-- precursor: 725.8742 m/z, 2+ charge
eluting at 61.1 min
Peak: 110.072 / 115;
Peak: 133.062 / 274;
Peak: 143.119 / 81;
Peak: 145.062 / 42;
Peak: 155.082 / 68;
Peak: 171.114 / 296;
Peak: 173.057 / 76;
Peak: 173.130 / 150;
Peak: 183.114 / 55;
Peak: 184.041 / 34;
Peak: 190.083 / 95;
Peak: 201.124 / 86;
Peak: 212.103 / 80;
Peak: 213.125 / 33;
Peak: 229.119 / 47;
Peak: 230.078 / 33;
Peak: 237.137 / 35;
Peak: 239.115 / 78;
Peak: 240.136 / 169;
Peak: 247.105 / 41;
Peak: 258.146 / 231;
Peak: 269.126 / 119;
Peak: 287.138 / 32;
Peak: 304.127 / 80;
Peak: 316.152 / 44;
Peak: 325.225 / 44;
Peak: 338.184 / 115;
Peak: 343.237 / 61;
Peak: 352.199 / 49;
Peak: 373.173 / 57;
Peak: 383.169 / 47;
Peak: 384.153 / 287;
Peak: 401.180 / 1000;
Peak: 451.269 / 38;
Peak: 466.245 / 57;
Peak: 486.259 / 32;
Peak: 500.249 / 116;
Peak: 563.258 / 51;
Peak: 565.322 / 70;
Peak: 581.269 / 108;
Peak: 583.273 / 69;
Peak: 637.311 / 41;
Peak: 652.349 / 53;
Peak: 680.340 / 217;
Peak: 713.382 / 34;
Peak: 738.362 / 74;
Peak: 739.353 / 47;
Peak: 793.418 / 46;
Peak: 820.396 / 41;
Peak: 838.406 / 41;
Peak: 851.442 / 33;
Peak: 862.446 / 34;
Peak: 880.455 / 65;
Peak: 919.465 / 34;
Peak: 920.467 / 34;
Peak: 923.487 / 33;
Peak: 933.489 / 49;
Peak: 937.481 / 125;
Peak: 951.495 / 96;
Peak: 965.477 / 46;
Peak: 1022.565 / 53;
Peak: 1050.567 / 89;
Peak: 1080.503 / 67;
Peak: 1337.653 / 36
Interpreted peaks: 133.062: y(1)+ +N | 190.083: y(2)+ +G | 247.105: y(3)+ +G | 304.127: y(4)+ +G | 401.180: y(5)+ +P | 500.249: y(6)+ +V | 637.311: y(7)+ +H | 738.362: y(8)+ +T | 851.442: y(9)+ +I | 965.477: y(10)+ +N | 1337.653: y(14)+ | 171.114: b(2)+ +IG | 258.146: b(3)+ +S | 486.259: b(5)+ +LD | 713.382: b(7)+ +NI | 951.495: b(9)+ +TH | 1050.567: b(10)+ +V | 173.057: y(2)-NH3+ | 230.078: y(3)-NH3+ | 384.153: y(5)-NH3+ | 240.136: b(3)-H2O+ | 583.273: b(6)-NH3+ | 933.489: b(9)-H2O+ | 143.119: a(2)+ | 1022.565: a(10)+ | 145.062: internal-GS | 155.082: internal-PG | 173.130: internal-SL-CO | 183.114: internal-SL-H2O | 201.124: internal-SL | 212.103: internal-PGG | 229.119: internal-LD | 237.137: internal-HV | 239.115: internal-TH | 269.126: internal-PGGG | 316.152: internal-SLD | 338.184: internal-THV | 352.199: internal-ITH | 373.173: internal-GSLD | 451.269: internal-ITHV | 466.245: internal-NITH | 110.072: immonium H
Candidate sequences:
1. IGSLDNITHVPGGGN	secure, 99%
Modified residues: none
Calculated mass: 1449.7212 Da
Error: +8.7 ppm
Share of listed intensity explained: 78%
Precursor neutral mass: 1449.734 Da
Cleavage: one end was not made by the enzyme

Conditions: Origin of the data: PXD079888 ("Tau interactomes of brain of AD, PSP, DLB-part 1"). The sample derives from Homo sapiens. Conditions of this sample: material: postmortem brain; clinical group: progressive supranuclear palsy; treatment: pull-down with T18 anti-misfolded tau antibody. The digest was prepared with trypsin. Recorded with HCD fragmentation (instrument: Q Exactive).